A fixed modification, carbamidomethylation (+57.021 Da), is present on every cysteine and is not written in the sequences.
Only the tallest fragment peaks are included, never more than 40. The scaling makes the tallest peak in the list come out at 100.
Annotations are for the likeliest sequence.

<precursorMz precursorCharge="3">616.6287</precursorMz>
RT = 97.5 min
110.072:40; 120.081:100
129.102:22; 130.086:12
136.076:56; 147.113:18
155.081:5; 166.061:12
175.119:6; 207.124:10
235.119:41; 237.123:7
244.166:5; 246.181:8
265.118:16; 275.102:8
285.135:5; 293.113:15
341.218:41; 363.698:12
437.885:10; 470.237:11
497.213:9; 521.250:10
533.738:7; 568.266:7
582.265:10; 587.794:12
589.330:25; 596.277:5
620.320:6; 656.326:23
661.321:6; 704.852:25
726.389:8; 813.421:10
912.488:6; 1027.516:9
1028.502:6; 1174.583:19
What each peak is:
147.113 → y1+ +K
246.181 → y2+ +V
589.330 → y6+
726.389 → y7+ +H
363.698 → y7++
813.421 → y8+ +S
912.488 → y9+ +V
1027.516 → y10+ +D
1174.583 → y11+ +F
587.794 → y11++
656.326 → y12++ +H
704.852 → y13++ +P
470.237 → y13+++
293.113 → b2+ +(fo)-TY
129.102 → y1-H2O+
130.086 → y1-NH3+
275.102 → b2-H2O+
265.118 → a2+
207.124 → internal PH-CO
235.119 → internal PH
285.135 → internal HF
497.213 → internal PHFD
110.072 → H immonium
120.081 → F immonium
136.076 → Y immonium
Possible sequences:
1) (fo)-TYFPHFDVSHGSAQVK, moderate
2) T(fo)YFPHFDVSHGSAQVK, very weak

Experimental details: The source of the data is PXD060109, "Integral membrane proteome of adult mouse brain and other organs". Species sampled: Mus musculus. Sample details: genotype: wild type; material: heart; extract: integral membrane fraction (carbonate-extracted); time: adult. The digestion used trypsin.